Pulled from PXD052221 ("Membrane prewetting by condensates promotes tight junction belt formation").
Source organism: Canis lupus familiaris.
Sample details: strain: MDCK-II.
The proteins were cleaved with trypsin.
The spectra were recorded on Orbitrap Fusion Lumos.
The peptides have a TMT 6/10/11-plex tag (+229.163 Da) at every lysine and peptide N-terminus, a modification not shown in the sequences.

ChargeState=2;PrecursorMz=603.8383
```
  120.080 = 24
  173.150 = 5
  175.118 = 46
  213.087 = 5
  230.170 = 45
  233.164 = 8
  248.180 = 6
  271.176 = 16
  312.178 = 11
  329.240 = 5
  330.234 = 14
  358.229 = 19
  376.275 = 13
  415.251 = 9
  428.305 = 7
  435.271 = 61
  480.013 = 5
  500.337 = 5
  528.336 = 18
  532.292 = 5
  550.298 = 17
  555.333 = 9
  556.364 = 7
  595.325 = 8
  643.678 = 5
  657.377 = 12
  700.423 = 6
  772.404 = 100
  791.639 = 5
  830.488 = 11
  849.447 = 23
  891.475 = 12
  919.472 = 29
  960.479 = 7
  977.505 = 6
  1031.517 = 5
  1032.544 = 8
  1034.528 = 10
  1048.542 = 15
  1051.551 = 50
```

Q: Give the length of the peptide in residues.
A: It has 8 residues.

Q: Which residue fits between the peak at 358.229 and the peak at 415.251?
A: The gap equals 57.022 and corresponds to glycine (G), which has a residue mass of 57.021.

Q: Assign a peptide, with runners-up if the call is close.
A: QGLEDFLR [very high, 99%]

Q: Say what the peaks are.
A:
175.118: y1+
435.271: y3+
550.298: y4+
849.447: y7+
358.229: b1+
415.251: b2+
528.336: b3+
657.377: b4+
772.404: b5+
919.472: b6+
271.176: y2-NH3+
532.292: y4-H2O+
330.234: a1+
500.337: a3+
891.475: a6+
595.325: prec-NH3++
120.080: immonium F
230.170: whole tag

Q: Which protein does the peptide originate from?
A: Sorting nexin 10 (SNX10, A0A8C0S1G5), residues 272 to 279; it is shared, with other genes numbering 2.

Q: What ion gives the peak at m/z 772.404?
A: Identity of m/z 772.404: b5+ - the first 5 residues (QGLED), charge 1+.

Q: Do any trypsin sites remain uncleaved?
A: No.

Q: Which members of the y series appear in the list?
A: y1, y3, y4 and y7.